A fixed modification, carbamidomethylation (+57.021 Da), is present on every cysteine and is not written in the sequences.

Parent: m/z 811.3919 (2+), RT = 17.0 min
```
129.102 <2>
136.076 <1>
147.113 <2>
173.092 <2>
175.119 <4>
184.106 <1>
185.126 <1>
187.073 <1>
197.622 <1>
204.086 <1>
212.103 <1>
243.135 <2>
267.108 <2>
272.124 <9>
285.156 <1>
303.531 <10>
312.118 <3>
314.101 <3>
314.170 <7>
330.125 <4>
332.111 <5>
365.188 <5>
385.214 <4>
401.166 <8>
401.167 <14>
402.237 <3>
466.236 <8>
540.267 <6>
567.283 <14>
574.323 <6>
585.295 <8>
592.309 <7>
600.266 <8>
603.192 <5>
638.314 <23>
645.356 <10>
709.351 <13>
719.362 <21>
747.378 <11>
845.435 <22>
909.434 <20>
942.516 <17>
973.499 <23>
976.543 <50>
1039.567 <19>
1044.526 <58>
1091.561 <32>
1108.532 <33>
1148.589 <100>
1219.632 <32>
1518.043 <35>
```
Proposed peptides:
  AEAELAQAEAATTAM(+15.99)K, probability 0.99
Mods: oxidation on M15; Formula: C66H112N18O27S; Calculated monoisotopic mass: 1620.7665 Da; Mass error: +1.7 ppm; Matched intensity: 41%; Bonds covered: 11 of 15; Observed mass: 1620.769 Da
Explained peaks:
129.102 y1-H2O
147.113 y1
173.092 a2
272.124 b3
314.170 internal-AEL
365.188 y3
401.167 b4
402.237 y4-CH4SO
466.236 y4
567.283 y5
574.323 y6-CH4SO
585.295 b6
638.314 y6
645.356 y7-CH4SO
709.351 y7
845.435 y9-CH4SO
909.434 y9
973.499 y10-CH4SO
1044.526 y11-CH4SO
1108.532 y11

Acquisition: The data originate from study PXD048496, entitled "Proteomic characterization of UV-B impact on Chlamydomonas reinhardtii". Organism of origin: Chlamydomonas reinhardtii. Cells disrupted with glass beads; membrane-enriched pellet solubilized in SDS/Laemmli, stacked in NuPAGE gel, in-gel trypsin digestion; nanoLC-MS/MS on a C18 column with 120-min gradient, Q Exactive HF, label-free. Experimental condition: material: cells, membrane-enriched pellet; treatment: control (UV-B blocked); time: 16 h; medium: High Salt Medium. The peptides come from proteins digested with trypsin. The instrument used was Q Exactive HF.